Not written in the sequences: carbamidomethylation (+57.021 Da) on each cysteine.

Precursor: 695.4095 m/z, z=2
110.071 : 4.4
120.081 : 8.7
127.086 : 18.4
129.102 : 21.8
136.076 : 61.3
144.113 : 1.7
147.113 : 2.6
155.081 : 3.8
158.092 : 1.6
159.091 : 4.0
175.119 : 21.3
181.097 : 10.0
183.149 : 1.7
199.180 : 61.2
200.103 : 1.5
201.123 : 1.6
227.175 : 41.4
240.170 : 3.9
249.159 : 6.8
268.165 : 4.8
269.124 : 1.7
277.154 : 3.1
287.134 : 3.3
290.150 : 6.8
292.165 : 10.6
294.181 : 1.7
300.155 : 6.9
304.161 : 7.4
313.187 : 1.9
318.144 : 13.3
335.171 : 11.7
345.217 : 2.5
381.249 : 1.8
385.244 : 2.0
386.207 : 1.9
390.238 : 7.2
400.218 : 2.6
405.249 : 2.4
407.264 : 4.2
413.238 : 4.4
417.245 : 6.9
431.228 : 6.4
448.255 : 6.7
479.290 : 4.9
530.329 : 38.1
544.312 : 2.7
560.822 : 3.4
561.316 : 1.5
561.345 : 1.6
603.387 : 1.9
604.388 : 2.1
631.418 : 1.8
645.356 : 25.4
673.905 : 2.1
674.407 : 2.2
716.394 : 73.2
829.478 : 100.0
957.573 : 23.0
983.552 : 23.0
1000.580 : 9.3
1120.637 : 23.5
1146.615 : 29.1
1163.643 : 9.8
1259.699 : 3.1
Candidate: LLYK[Carbamyl]LADLIER, probability 65% / [Carbamyl]-LLYKLADLIER, probability 30%
Positional isomers that this scan does not fully resolve.
Species: Homo sapiens | Measured neutral mass: 1388.804 Da
Peaks accounted for for the first candidate: 175.119 is y1 | 304.161 is y2 | 417.245 is y3 | 530.329 is y4 | 645.356 is y5 | 716.394 is y6 | 829.478 is y7 | 1000.580 is y8 | 1163.643 is y9 | 227.175 is b2 | 390.238 is b3 | 561.345 is b4 | 158.092 is y1-NH3 | 287.134 is y2-NH3 | 400.218 is y3-NH3 | 983.552 is y8-NH3 | 1146.615 is y9-NH3 | 1259.699 is y10-NH3 | 544.312 is b4-NH3 | 199.180 is a2 | 249.159 is internal LY-CO | 277.154 is internal LY | 300.155 is internal LAD | 335.171 is internal YK[Carbamyl] | 413.238 is internal LADL | 448.255 is internal LYK[Carbamyl] | 136.076 is Y immonium

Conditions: Species sampled: Homo sapiens. Sample conditions: clinical group: histologically normal; time: adult; material: adrenal gland; extract: SDS-PAGE gel protein fractionation; method: gel fractionation, LTQ Orbitrap Velos; fraction: 06. The protease here was trypsin. Fragmentation was done with HCD.